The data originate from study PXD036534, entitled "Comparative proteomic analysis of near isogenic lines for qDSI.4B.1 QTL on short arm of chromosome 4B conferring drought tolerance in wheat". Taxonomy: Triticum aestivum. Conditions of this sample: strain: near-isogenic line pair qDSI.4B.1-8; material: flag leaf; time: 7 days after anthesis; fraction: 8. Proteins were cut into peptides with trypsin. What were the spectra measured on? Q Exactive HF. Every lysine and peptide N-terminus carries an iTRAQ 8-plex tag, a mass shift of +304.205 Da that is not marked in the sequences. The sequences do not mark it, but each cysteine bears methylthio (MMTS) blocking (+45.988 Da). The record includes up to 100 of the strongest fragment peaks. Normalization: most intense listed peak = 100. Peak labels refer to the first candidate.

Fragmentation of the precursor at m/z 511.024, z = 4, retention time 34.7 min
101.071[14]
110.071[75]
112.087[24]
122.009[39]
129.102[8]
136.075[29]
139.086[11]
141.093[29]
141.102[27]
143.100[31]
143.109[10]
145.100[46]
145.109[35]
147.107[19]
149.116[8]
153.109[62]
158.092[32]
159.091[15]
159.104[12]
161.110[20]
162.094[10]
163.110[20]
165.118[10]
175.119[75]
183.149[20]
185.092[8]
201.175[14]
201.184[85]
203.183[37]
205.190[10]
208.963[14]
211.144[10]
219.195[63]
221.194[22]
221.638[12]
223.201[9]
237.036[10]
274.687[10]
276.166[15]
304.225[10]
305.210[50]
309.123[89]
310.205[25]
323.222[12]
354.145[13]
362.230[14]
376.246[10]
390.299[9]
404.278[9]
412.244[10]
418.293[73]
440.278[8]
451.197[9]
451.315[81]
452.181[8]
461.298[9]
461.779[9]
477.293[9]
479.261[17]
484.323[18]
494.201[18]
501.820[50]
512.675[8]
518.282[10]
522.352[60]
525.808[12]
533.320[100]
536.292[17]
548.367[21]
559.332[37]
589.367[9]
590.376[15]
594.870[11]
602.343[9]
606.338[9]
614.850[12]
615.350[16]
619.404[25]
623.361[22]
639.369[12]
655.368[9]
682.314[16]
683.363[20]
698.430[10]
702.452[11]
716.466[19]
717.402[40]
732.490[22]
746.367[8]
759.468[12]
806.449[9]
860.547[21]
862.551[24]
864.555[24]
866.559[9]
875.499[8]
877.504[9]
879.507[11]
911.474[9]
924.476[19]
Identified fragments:
- y1, 451.32
- y2, 522.35
- y4, 732.49
- y6²⁺, 501.82
- y7²⁺, 559.33
- y8²⁺, 623.36
- b1, 418.29
- b2, 533.32
- b3, 682.31
- y8-NH3²⁺, 614.85
- y10-NH3²⁺, 746.37
- a1, 390.30
- Imm-Q, 101.07
- Imm-R-NH3, 112.09
- cleaved tag, 305.21
- y8-NH3²⁺ iso1, 615.35
Matches:
#1 LDCNQDNRPLAK	0.99
PTMs: only the fixed ones
Elemental formula: C71[13C]14H145N25[15N]2O26S2
Calculated mass: 2040.0706 Da
Backbone bonds with an ion: 9 of 11
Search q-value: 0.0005
Order taken from the database: N7-R8, P9-L10